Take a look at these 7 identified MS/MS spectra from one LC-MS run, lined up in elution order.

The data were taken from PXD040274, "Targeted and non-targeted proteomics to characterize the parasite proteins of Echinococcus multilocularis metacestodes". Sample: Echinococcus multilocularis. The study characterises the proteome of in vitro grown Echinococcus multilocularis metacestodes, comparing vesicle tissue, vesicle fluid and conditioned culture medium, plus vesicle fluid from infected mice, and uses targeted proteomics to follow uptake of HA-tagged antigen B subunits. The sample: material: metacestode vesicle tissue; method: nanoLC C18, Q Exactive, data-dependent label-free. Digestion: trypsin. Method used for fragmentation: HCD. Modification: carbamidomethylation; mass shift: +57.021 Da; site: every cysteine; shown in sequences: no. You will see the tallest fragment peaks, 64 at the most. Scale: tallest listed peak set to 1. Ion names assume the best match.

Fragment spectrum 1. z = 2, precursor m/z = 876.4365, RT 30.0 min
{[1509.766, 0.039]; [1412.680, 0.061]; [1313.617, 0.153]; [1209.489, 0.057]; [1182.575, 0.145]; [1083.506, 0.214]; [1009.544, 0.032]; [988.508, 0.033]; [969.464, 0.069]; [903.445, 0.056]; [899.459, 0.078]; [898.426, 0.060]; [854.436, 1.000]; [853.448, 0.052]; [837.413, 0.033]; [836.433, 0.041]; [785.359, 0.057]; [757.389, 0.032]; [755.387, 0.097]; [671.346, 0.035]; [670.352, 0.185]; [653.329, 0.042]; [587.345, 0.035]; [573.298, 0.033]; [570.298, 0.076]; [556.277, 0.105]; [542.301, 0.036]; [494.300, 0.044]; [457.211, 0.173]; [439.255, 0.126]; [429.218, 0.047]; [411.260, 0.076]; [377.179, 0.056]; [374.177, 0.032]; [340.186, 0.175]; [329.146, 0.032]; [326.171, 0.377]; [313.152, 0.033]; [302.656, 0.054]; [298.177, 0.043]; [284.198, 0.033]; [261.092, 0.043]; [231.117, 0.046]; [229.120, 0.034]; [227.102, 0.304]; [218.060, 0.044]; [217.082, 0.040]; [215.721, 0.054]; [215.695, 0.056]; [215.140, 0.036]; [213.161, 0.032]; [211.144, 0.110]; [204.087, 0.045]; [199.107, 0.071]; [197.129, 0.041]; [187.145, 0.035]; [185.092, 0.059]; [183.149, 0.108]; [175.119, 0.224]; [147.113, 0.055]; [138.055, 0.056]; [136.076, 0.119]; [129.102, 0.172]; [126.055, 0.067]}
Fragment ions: [(175.12, "y1+"), (183.15, "a2+"), (185.09, "int(PS)"), (197.13, "int(PV)"), (199.11, "int(PE-CO)"), (211.14, "b2+"), (227.10, "int(PE)"), (229.12, "int(EV)"), (231.12, "int(VM)"), (326.17, "int(PEV)"), (329.15, "int(VND)"), (340.19, "b3+"), (377.18, "y3+"), (411.26, "a4+"), (439.26, "b4+"), (457.21, "int(PEVM)"), (542.30, "a5+"), (556.28, "y5-NH3+"), (570.30, "b5+"), (573.30, "y5+"), (653.33, "y6-NH3+"), (670.35, "y6+"), (757.39, "y7+"), (836.43, "y8-H2O+"), (837.41, "y8-NH3+"), (854.44, "y8+"), (898.43, "b8+"), (969.46, "y9+"), (1083.51, "y10+"), (1182.58, "y11+"), (1313.62, "y12+"), (1412.68, "y13+")]
Best candidate: IPEVMVNDPSPPVSDR
Posterior probability: 99%
Other possibilities: -
Formula: C75H122N20O26S

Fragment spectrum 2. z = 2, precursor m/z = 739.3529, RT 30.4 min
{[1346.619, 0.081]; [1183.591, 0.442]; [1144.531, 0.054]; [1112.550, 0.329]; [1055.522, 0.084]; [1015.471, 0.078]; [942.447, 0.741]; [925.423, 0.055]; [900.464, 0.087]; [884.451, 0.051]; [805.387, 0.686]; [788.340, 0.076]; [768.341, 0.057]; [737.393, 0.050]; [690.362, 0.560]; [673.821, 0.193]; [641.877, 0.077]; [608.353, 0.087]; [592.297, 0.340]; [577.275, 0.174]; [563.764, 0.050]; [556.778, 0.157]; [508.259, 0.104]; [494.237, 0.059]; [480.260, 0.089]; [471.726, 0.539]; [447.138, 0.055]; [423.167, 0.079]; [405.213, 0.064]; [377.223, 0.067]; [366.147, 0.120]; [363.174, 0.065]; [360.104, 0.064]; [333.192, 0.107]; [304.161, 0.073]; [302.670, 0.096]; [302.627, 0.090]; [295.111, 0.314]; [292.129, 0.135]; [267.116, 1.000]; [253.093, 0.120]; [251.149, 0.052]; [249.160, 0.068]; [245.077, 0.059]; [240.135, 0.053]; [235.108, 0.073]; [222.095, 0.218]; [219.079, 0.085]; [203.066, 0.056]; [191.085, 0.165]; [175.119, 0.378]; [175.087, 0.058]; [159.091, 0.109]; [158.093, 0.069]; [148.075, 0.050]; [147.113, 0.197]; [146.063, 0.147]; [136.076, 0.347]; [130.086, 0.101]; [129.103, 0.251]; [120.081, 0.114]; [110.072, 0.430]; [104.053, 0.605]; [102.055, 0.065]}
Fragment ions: [(102.06, "immonium E"), (104.05, "immonium M"), (110.07, "immonium H"), (136.08, "immonium Y"), (158.09, "y1-NH3+"), (175.12, "y1+"), (235.11, "int(YA)"), (251.15, "int(LH)"), (253.09, "int(HD)"), (267.12, "a2+"), (292.13, "int(YAG)"), (295.11, "b2+"), (304.16, "y2+"), (366.15, "b3+"), (405.21, "int(YAGL)"), (423.17, "b4+"), (471.73, "y7++"), (556.78, "y9++"), (577.28, "y4+"), (592.30, "y10++"), (690.36, "y5+"), (788.34, "b7+"), (805.39, "y6+"), (925.42, "y7-NH3+"), (942.45, "y7+"), (1055.52, "y8+"), (1112.55, "y9+"), (1183.59, "y10+")]
Best candidate: MYAGLHDLCLER
Posterior probability: 99%
Other possibilities: -
Formula: C63H100N18O19S2

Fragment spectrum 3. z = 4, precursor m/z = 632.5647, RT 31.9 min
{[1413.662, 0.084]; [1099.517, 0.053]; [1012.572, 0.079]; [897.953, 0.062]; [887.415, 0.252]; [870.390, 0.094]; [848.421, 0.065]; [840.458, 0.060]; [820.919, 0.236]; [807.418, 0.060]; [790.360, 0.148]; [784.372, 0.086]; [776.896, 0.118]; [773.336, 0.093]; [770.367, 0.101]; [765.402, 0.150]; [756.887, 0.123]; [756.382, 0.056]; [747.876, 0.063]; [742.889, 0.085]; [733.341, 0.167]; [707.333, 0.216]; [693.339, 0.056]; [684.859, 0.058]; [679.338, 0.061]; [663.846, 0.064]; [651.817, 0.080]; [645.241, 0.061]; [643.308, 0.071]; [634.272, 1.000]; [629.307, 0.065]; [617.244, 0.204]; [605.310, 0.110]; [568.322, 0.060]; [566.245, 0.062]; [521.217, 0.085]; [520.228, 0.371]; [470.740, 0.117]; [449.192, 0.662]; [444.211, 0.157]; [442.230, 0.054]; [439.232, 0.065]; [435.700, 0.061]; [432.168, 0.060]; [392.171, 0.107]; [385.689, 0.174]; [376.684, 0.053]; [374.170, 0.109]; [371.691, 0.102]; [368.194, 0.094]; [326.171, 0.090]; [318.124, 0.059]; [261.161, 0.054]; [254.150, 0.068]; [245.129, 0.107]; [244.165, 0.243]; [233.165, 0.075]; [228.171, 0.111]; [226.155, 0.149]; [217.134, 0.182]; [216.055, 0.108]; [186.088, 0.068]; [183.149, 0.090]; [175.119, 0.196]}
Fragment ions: [(175.12, "y1+"), (186.09, "int(NA)"), (217.13, "int(PF-CO)"), (228.17, "b2+"), (245.13, "int(PF)"), (254.15, "int(PGV)"), (318.12, "y2-NH3+"), (368.19, "int(PGVN)"), (374.17, "int(PFE)"), (392.17, "y3+"), (432.17, "y4-NH3+"), (435.70, "y9-NH3++"), (439.23, "int(PGVNA)"), (444.21, "y9++"), (449.19, "y4+"), (520.23, "y5+"), (617.24, "y6-NH3+"), (634.27, "y6+"), (663.85, "b12++"), (733.34, "y7+"), (747.88, "b13-H2O++"), (756.89, "b13++"), (773.34, "y8-NH3+"), (790.36, "y8+"), (820.92, "b14++"), (870.39, "y9-NH3+"), (887.42, "y9+"), (897.95, "b16++")]
Best candidate: KVPFEM(+15.99)TIIHGGWQPGVNAGGCR
Posterior probability: 99%
Other possibilities: -
Formula: C111H171N33O31S2

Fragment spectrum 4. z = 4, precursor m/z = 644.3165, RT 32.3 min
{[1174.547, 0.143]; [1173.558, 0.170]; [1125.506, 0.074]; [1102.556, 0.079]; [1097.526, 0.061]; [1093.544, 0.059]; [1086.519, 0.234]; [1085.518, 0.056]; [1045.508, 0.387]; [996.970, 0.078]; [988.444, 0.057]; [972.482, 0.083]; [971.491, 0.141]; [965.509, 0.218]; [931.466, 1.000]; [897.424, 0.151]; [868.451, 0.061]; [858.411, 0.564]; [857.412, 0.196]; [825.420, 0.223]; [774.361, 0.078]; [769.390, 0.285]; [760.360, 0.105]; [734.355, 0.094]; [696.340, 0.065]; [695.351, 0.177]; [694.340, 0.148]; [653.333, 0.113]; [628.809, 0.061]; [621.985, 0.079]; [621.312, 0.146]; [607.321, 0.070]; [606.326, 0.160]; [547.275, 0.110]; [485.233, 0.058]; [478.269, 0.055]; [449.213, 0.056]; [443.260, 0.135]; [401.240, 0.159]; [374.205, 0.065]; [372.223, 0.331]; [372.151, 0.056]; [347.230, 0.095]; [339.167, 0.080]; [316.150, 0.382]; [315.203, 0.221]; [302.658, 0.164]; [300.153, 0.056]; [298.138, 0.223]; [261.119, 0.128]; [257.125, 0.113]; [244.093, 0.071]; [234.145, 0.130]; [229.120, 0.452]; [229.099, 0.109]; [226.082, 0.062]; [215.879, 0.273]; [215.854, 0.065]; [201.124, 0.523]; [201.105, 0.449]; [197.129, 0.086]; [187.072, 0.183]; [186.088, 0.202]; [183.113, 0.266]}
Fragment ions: [(186.09, "int(GQ)"), (187.07, "int(DA)"), (197.13, "int(PV)"), (201.11, "int(PM-CO)"), (201.12, "a2+"), (229.10, "int(PM)"), (229.12, "b2+"), (244.09, "int(DAG)"), (257.13, "int(AGQ)"), (300.15, "b3+"), (315.20, "y3+"), (339.17, "b4-H2O+"), (372.15, "int(DAGQ)"), (372.22, "y4+"), (443.26, "y5+"), (449.21, "int(DHPV)"), (485.23, "b5+"), (606.33, "y6+"), (621.31, "y16+++"), (760.36, "int(PDYLRD)"), (769.39, "y7+"), (825.42, "y14++"), (868.45, "y8+"), (931.47, "y16++"), (965.51, "y9+"), (996.97, "y17++"), (1045.51, "y18++"), (1102.56, "y10+"), (1173.56, "y21++")]
Best candidate: LDAGQPMPDYLRDHPVYYAGPAK
Posterior probability: 99%
Other possibilities: -
Formula: C117H172N30O34S
Probably mixed in: LSDIYSEMISK, 2+, precursor 643.32. Ions: y2+ 234.15, b3+ 316.15, y3+ 347.23, y4+ 478.27, y6+ 694.34, y9+ 1085.52

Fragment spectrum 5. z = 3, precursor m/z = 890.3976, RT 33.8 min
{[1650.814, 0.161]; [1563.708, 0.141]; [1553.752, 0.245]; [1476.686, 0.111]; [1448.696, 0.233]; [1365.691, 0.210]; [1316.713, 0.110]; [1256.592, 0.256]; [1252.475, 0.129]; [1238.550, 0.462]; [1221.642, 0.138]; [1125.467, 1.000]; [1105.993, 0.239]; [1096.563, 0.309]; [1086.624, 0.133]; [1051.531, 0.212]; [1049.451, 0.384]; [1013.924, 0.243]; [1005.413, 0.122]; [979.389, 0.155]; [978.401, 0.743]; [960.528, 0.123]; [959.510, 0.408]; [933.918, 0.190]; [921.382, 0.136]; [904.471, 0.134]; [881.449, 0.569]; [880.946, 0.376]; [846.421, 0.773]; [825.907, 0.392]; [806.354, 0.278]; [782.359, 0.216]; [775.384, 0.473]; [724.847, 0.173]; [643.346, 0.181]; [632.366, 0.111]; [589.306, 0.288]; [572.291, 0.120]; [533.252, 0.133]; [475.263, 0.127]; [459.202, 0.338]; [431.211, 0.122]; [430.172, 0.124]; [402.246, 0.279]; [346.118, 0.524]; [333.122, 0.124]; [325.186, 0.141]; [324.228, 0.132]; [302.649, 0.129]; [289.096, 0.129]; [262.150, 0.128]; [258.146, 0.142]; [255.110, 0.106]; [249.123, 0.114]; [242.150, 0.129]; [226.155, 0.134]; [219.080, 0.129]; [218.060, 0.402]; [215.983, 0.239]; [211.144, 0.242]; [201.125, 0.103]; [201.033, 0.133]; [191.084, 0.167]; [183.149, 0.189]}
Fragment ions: [(218.06, "b2+"), (262.15, "y2+"), (346.12, "b3+"), (431.21, "a4+"), (459.20, "b4+"), (475.26, "y4+"), (572.29, "b5+"), (589.31, "y5+"), (775.38, "y6+"), (782.36, "y13++"), (846.42, "y7+"), (933.92, "y16++"), (959.51, "y8+"), (1005.41, "y17-NH3++"), (1013.92, "y17++"), (1049.45, "y18++"), (1096.56, "y9+"), (1105.99, "y19++"), (1256.59, "y10+"), (1476.69, "y12+"), (1563.71, "y13+")]
Best candidate: GCQLLACSTDSGYCHLAWNNVSR
Posterior probability: 99%
Other possibilities: -
Formula: C110H169N35O37S3

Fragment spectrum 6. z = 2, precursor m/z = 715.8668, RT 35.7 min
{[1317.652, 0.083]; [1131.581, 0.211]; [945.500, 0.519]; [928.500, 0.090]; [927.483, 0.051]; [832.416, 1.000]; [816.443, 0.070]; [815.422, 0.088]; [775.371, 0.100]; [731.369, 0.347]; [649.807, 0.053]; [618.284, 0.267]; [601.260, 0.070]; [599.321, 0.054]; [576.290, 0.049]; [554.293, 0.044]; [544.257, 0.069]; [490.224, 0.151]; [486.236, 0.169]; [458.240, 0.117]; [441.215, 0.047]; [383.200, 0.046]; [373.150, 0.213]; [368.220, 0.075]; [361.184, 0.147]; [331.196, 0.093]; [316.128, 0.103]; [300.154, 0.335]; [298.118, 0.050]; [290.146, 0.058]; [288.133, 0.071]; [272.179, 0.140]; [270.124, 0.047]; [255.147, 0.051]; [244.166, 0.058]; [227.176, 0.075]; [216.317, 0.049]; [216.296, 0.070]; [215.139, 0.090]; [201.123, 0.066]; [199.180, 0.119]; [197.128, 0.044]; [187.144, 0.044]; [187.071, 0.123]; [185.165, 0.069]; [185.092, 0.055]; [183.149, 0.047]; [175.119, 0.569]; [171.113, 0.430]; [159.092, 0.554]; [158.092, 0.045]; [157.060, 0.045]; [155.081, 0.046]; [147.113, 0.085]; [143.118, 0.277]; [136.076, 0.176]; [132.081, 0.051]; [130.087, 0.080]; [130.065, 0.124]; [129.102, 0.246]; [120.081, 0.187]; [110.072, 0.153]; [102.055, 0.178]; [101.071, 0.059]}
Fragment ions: [(101.07, "immonium Q"), (102.06, "immonium E"), (143.12, "a2+"), (158.09, "y1-NH3+"), (159.09, "immonium W"), (171.11, "b2+"), (175.12, "y1+"), (187.07, "int(GE)"), (187.14, "int(LT-CO)"), (197.13, "int(LT-H2O)"), (215.14, "int(LT)"), (288.13, "int(EW-CO)"), (290.15, "y2+"), (298.12, "int(EW-H2O)"), (300.15, "b3+"), (316.13, "int(EW)"), (361.18, "y3+"), (373.15, "int(GEW)"), (458.24, "a4+"), (486.24, "b4+"), (490.22, "y4+"), (599.32, "b5+"), (601.26, "y5-NH3+"), (618.28, "y5+"), (731.37, "y6+"), (832.42, "y7+"), (927.48, "y8-H2O+"), (945.50, "y8+"), (1131.58, "y9+"), (1317.65, "y11+")]
Best candidate: LGEWLTLQEADR
Posterior probability: 99%
Other possibilities: -
Formula: C63H99N17O21

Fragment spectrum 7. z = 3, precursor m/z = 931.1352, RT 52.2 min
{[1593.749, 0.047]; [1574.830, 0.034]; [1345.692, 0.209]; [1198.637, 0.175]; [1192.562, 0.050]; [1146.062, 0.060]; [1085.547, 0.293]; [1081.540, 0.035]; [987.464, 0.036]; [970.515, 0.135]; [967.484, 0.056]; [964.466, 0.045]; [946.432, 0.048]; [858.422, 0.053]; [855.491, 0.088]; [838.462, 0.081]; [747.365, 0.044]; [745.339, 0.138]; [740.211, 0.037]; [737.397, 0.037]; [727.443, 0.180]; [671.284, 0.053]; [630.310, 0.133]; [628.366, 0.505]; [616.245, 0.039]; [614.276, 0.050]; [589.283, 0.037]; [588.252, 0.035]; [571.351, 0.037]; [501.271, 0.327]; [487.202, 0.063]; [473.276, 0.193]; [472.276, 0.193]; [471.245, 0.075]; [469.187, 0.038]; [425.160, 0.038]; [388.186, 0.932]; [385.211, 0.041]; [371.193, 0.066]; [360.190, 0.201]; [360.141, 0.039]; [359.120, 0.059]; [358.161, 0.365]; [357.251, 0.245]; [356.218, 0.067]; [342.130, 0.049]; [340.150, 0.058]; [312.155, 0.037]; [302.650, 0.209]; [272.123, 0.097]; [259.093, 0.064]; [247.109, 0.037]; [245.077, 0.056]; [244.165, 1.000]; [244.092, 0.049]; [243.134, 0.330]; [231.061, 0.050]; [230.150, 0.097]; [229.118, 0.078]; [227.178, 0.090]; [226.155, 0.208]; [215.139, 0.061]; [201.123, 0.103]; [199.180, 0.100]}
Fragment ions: [(201.12, "int(DI-CO)"), (215.14, "int(LE-CO)"), (226.16, "y2-H2O+"), (229.12, "int(DI)"), (230.15, "int(TK)"), (231.06, "int(DD)"), (243.13, "int(LE)"), (244.09, "int(DQ)"), (244.17, "y2+"), (245.08, "int(ED)"), (247.11, "a2+"), (259.09, "int(EE)"), (272.12, "int(GVD)"), (340.15, "int(LED-H2O)"), (342.13, "int(EET-H2O)"), (356.22, "int(LLE)"), (357.25, "y3+"), (358.16, "int(LED)"), (359.12, "int(DDQ)"), (360.14, "int(EET)"), (360.19, "a3+"), (371.19, "int(VGVD)"), (388.19, "b3+"), (471.25, "int(LLED)"), (472.28, "y4+"), (473.28, "a4+"), (487.20, "int(EDIE)"), (501.27, "b4+"), (571.35, "y5+"), (628.37, "y6+"), (630.31, "b5+"), (727.44, "y7+"), (737.40, "y13++"), (745.34, "b6+"), (838.46, "y15++"), (855.49, "y8+"), (858.42, "b7+"), (967.48, "y17++"), (970.52, "y9+"), (987.46, "b8+"), (1081.54, "y19++"), (1085.55, "y10+"), (1146.06, "y20++"), (1198.64, "y11+"), (1345.69, "y12+"), (1574.83, "y14+"), (1593.75, "b13+")]
Best candidate: (-17.03)-QYLLEDIEETTKFLDDQVGVDLPK
Posterior probability: 99%
Other possibilities: -
Formula: C126H195N27O44